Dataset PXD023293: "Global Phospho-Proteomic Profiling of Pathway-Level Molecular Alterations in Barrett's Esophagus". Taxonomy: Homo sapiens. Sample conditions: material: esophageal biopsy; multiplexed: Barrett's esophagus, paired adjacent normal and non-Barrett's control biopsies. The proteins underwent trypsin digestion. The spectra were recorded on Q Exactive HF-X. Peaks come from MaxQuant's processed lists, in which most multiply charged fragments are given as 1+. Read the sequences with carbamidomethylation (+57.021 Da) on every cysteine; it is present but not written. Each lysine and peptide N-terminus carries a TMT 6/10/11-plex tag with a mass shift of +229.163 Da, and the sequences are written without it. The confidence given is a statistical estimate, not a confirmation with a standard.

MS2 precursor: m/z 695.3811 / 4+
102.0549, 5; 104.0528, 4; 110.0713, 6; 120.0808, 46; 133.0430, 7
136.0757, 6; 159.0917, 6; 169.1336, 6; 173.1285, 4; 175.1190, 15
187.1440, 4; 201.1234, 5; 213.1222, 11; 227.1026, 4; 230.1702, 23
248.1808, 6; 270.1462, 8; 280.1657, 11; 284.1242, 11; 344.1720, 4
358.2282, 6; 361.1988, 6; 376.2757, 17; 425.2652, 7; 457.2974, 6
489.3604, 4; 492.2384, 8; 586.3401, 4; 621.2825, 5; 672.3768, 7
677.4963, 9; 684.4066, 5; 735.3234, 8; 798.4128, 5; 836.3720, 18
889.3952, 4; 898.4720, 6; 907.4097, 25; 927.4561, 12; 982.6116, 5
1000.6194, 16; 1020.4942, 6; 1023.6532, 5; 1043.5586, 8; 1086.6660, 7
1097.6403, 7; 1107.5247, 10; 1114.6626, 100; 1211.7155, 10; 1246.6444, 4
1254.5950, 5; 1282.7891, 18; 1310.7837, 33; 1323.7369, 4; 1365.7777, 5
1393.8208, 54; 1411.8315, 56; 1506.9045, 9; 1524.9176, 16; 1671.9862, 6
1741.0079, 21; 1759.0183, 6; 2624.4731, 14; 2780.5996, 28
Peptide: QVEGKNPVTIFSLATNEMWR 0.99
Chemical formula: C119[13C]8H202N30[15N]2O35S
Precursor mass error: +0.5 ppm
Matched intensity: 73%
Bond coverage: 18 of 19
Organism: Homo sapiens
Marked peaks:
mz,ion
1114.6626,b6
1411.8315,b9
1393.8208,b9-H2O
120.0808,immonium F
1310.7837,b8
907.4097,y7
230.1702,whole tag
1741.0079,b12-H2O
836.3720,y6
1282.7891,a8
1524.9176,b10
1000.6194,b5
175.1190,y1
1107.5247,y9
1211.7155,b7
1506.9045,b10-H2O
735.3234,y5
492.2384,y3
1097.6403,b6-NH3
1086.6660,a6
159.0917,immonium W
358.2282,b1
457.2974,b2
1671.9862,b11
1020.4942,y8
361.1988,y2
1759.0183,b12
102.0549,immonium E
201.1234,int(VT)
621.2825,y4
1254.5950,y10
982.6116,b5-H2O
344.1720,y2-NH3
104.0528,immonium M
173.1285,int(VT-CO)
889.3952,y7-H2O
586.3401,b3